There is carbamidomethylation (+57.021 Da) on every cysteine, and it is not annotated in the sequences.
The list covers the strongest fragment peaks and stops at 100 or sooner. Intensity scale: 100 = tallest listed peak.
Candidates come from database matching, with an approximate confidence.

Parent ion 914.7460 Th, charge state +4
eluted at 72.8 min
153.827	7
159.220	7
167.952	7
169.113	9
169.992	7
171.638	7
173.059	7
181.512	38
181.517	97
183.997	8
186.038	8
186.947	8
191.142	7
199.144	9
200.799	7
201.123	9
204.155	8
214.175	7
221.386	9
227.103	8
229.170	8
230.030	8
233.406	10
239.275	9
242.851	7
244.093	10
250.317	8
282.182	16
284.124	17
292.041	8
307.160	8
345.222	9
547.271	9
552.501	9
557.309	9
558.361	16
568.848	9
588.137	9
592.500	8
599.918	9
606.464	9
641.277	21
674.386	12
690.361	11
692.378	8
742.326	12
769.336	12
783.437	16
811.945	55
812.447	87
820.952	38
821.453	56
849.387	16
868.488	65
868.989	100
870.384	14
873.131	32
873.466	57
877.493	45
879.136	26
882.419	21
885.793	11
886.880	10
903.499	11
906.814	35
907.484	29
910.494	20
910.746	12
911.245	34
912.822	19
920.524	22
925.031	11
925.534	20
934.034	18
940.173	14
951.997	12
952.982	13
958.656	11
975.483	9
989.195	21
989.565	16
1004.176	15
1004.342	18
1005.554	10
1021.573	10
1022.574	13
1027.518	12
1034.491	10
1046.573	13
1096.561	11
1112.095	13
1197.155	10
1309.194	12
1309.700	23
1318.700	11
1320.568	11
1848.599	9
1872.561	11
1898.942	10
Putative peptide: VSLLNFFVTPEGLEDQLLGTVVTQERPDLANLK (strong, 90%)
PTMs: none
Elemental formula: C165H267N41O52
Precursor error: +1.1 ppm
Share of listed intensity explained: 47%
Backbone bonds with an ion: 9 of 32
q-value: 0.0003
Protein: Uncharacterized protein (CHLRE_09g392282v5, A0A2K3DE97)
Protein's organism: Chlamydomonas reinhardtii
Order not fixed by the main ion series: V1-F6, P10-Q16, G19-V21, V22-D28, L29-K33
What each peak is:
868.989  y16-18(2+) 13C
812.447  y15-18(2+) 13C
868.488  y16-18(2+)
821.453  b7
811.945  y15-18(2+)
877.493  y16(2+)
820.952  y15(2+)
879.136  y24(3+)
1309.700  y24-18(2+) 13C
920.524  b8
641.277  internal PEGLED
925.534  y17-18(2+) 13C
910.494  precursor-17(4+)
912.822  y25(3+)
934.034  y17(2+)
284.124  internal PEG
783.437  y14-18(2+)
558.361  y5
282.182  b3-18
1046.573  y19-18(2+)
1022.574  b9 13C
1309.194  y24-18(2+)
674.386  b6
910.746  precursor-17(4+) 13C
903.499  b8-17
925.031  y17-18(2+)
244.093  internal DQ
1021.573  b9
201.123  internal SL
199.144  internal VV
227.103  internal PE
692.378  y12(2+)

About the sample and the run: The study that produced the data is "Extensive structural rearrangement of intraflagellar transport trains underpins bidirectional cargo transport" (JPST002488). Origin (species): Chlamydomonas reinhardtii. Sample conditions: strain: CC-4422 (dhc1b-3, mt+); genotype: dhc1b-3 temperature-sensitive dynein-2 heavy chain mutant; material: cilia; treatment: 34 °C for 10 hours, in situ DSSO cross-linking; medium: Tris-acetate-phosphate (TAP); extract: DSSO cross-linked peptides, size exclusion chromatography fraction; fraction: SEC B2. The protease used was trypsin. Run on Orbitrap Eclipse.